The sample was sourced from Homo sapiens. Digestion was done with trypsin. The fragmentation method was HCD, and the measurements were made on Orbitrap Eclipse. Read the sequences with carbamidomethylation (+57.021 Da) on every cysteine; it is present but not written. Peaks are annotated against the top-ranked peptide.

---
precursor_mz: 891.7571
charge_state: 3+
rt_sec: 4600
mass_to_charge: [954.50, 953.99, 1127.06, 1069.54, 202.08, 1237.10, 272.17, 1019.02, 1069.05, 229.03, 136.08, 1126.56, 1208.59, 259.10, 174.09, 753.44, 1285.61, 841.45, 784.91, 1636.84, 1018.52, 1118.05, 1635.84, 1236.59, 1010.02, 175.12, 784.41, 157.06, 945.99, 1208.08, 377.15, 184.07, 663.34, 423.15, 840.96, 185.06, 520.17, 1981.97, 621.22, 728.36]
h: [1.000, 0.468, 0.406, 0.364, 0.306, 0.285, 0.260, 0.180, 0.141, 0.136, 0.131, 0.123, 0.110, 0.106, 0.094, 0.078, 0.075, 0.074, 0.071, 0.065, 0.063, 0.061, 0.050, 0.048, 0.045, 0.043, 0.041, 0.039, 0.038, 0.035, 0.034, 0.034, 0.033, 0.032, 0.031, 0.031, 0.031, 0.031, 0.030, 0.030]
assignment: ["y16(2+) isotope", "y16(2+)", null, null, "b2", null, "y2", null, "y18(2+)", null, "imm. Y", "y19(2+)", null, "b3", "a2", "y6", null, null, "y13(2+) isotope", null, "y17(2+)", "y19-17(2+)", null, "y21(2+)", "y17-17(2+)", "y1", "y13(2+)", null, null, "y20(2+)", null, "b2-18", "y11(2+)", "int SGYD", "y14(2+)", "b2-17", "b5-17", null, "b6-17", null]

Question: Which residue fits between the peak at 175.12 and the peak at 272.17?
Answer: Observed difference: 97.05. Matching residue: proline (P). Residue mass: 97.05.

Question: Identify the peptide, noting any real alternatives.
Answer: NSGYDTEPEIIEETNIDRVPEPR
Match confidence: confident, 99%
Not ruled out: none

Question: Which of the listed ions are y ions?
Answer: y1, y2, y6, y11, y13, y14, y16, y17, y18, y19, y20 and y21.

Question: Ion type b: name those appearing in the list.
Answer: b2 and b3.

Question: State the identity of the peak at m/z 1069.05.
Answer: It is y18(2+) at m/z 1069.05: the last 18 residues (TEPEIIEETNIDRVPEPR), charge 2+.

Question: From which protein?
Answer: UPF0606 protein KIAA1549L (KIAA1549L, Q6ZVL6), residues 1502 to 1524.